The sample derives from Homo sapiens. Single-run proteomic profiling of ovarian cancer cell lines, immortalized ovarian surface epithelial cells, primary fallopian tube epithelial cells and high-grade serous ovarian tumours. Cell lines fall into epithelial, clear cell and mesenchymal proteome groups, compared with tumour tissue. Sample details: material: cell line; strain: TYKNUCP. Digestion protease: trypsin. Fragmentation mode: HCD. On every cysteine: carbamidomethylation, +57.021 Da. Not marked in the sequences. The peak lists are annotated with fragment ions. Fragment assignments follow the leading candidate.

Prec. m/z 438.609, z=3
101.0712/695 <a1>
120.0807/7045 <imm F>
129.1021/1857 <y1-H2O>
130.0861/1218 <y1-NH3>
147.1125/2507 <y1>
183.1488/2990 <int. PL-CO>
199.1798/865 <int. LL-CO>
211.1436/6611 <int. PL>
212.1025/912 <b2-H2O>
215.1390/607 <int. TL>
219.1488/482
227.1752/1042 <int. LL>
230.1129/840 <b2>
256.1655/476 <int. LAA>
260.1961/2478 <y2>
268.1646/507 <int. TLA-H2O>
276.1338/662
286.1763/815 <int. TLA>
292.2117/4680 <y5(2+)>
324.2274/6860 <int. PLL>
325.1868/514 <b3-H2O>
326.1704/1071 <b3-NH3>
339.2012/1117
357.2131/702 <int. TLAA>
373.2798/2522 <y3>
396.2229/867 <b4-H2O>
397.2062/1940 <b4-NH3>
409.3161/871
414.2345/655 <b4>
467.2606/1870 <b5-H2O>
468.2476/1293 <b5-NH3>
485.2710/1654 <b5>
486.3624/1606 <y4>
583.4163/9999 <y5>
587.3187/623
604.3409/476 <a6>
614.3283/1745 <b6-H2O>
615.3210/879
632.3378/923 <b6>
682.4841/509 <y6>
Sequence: QTLAAFVPLLLK (prob. 0.99)
Formula: C64H108N14O15
Share of listed intensity explained: 94%
Bond coverage: 9 of 11
Organism: Homo sapiens
Residues whose order the peaks leave open: Q1-T2, L3-A4